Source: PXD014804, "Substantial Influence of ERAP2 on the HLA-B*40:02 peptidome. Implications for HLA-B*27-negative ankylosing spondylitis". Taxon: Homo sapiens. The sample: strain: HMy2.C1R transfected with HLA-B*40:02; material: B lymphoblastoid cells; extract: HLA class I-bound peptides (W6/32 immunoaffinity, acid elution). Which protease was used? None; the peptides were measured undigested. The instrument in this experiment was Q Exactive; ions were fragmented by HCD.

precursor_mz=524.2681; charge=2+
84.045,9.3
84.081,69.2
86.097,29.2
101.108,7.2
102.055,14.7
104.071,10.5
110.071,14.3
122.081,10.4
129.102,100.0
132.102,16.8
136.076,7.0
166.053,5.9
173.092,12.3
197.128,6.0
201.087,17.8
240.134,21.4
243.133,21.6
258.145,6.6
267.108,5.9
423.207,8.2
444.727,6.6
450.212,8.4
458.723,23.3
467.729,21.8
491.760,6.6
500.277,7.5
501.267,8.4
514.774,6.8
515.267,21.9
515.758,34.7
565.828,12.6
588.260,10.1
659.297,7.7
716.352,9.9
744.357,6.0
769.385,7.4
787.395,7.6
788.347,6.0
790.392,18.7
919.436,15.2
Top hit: KETNDKAEL
Confidence: secure
Modified residues: none | Error: -2.6 ppm | Bond coverage: 6 of 8 | Source protein: Protein Red (IK, Q13123) | Organism: Homo sapiens | Neutral mass: 1046.522 Da
Annotation: immonium E-18 84.045; immonium K-17 84.081; immonium L/I 86.097; a1 101.108; immonium E 102.055; y1 132.102; internal AE-28 173.092; internal AE 201.087; b2-18 240.134; y2-18 243.133; b2 258.145; b8-17^2 450.212; b8^2 458.723; parent-18^2 515.267; parent-17^2 515.758; b5 588.260; b6 716.352; b7-18 769.385; b7 787.395; y7 790.392; y8 919.436